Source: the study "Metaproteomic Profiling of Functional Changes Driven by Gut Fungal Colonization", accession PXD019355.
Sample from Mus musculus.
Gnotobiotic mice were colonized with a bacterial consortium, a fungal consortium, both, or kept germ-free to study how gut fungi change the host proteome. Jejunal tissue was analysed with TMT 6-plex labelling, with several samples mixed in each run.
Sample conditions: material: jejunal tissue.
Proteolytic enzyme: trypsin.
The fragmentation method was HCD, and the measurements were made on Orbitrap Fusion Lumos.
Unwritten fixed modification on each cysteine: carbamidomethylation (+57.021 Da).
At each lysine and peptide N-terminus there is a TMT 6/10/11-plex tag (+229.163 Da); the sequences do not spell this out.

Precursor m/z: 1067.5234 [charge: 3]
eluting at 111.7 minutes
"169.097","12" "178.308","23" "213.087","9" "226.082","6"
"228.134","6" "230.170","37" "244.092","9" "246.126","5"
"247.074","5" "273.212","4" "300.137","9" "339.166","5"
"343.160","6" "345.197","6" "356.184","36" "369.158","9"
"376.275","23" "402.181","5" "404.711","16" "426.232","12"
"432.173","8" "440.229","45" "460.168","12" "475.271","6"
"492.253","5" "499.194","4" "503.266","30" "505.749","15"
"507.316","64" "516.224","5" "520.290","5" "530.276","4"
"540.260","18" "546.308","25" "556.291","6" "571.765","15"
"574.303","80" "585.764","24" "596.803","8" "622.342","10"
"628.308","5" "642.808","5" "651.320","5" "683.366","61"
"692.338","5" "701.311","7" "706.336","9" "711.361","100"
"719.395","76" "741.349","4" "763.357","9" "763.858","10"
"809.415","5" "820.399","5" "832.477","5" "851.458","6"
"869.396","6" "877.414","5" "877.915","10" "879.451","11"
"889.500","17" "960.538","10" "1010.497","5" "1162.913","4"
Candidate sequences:
* DGTAHPAMCLQNLDMLNEAGLPDMK: 0.99
Molecular formula: C129[13C]8H224N34[15N]2O43S4 | Monoisotopic mass: 3199.5540 Da | Mass error: -1.8 ppm | Intensity explained: 83% | Bond coverage: 18 of 24 | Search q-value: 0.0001 | Protein match: Acylcarnitine hydrolase (Ces2c, Q91WG0) | Protein positions: 89-113 | Species: Mus musculus | Order not fixed by the main ion series: G2-T3, L10-Q11, L13-D14, M15-E18
Peaks accounted for: b5 = 711.361, b4 = 574.303, y4 = 719.395, y2 = 507.316, a5 = 683.366, b7^2 = 440.229, whole tag = 230.170, b5^2 = 356.184, b3 = 503.266, a4 = 546.308, b9^2 = 585.764, y1 = 376.275, y6 = 889.500, b6^2 = 404.711, b8^2 = 505.749, internal-PA = 169.097, internal-PAMC = 460.168, b7 = 879.451, b12^2 13C = 763.858, y7 = 960.538, b14^2 13C = 877.915, y3 = 622.342, internal-PD = 213.087, internal-PAM = 300.137, b12^2 = 763.357, b11^2 = 706.336, internal-NE = 244.092, internal-PAMCLQ = 701.311, b1 = 345.197, a7 = 851.458, a3 = 475.271, b4-H2O = 556.291, internal-NL = 228.134, internal-NLD = 343.160, internal-NE-H2O = 226.082, internal-CLQ = 402.181, b8 = 1010.497, internal-DM = 247.074, b14^2 = 877.414, internal-CLQN = 516.224, y5 = 832.477